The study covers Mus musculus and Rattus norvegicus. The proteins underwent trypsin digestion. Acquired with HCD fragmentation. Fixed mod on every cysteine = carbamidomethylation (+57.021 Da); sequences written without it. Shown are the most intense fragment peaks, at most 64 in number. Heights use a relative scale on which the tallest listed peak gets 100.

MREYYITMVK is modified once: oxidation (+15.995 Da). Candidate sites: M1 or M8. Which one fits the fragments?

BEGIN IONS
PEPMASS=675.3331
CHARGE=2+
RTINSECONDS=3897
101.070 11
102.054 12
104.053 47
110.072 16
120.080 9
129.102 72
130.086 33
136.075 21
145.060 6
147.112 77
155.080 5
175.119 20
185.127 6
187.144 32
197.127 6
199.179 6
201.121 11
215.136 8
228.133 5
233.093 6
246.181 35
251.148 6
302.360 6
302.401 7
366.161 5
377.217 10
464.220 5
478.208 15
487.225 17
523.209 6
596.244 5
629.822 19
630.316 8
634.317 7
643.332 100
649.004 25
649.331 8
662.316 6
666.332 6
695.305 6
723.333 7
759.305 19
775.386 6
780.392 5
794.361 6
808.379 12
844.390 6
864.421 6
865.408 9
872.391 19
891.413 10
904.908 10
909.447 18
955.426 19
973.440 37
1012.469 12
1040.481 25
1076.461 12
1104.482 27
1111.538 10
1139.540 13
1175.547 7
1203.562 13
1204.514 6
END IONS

On the basis of b5+ at 759.305, b6+ at 872.391 and b7+ at 973.440, the site that fits is M1, not M8. Answer: M1 (M(ox)REYYITMVK).

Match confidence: confident, 99%
Ions assigned: 643.33 = prec-CH4SO++, 147.11 = y1+, 129.10 = y1-H2O+, 104.05 = imm(M), 973.44 = b7+, 246.18 = y2+, 130.09 = y1-NH3+, 1104.48 = b8+, 1040.48 = b8-CH4SO+, 136.08 = imm(Y), 955.43 = b7-H2O+, 872.39 = b6+, 759.31 = b5+, 909.45 = b7-CH4SO+, 487.23 = b7++, 1203.56 = b9+, 1139.54 = b9-CH4SO+, 102.05 = imm(E), 377.22 = y3+, 1175.55 = a9+, 844.39 = a6+, 695.31 = b5-CH4SO+, 666.33 = prec-H2O++, 596.24 = b4+